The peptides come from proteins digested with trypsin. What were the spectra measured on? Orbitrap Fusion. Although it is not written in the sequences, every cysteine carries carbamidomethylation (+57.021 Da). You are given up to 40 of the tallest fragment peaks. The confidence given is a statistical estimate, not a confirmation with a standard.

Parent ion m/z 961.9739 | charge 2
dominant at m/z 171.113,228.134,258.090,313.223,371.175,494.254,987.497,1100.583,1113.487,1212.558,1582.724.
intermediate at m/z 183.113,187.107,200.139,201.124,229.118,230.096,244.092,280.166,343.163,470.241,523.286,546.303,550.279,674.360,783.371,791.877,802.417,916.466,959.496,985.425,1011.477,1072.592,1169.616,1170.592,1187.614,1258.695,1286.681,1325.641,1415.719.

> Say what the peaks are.
171.113 (b2); 200.139 (a3); 228.134 (b3); 371.175 (int LPC); 470.241 (int PCIV); 523.286 (y4); 783.371 (y6); 985.425 (y8); 1113.487 (y10); 1212.558 (y11); 1325.641 (y12); 1582.724 (y14)

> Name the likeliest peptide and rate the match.
GLGLPCIVGASDMEFQTK
Estimated confidence: 0.99

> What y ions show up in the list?
y4, y6, y8, y10, y11, y12 and y14.